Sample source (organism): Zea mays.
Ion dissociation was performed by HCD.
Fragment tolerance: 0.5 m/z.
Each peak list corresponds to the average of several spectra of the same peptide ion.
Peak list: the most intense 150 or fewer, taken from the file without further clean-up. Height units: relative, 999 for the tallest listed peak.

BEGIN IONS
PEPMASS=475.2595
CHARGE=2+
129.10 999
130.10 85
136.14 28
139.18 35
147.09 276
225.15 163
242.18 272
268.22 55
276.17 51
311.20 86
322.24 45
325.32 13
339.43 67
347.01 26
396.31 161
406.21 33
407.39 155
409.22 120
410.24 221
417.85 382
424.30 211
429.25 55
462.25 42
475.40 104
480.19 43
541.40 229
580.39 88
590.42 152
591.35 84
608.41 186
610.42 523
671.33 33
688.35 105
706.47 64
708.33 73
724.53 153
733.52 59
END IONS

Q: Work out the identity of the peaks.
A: 147.09 [y1] | 541.40 [y5] | 708.33 [y6] | 242.18 [b2] | 409.22 [b3] | 706.47 [b6] | 129.10 [y1-18] | 410.24 [y4-18] | 610.42 [y6-98] | 225.15 [b2-17] | 311.20 [b3-98] | 424.30 [b4-98] | 608.41 [b6-98] | 688.35 [b6-18]

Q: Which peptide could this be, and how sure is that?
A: {"KLS[Phospho]LPSPK": 0.98}

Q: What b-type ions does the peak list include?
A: b2, b3 and b6.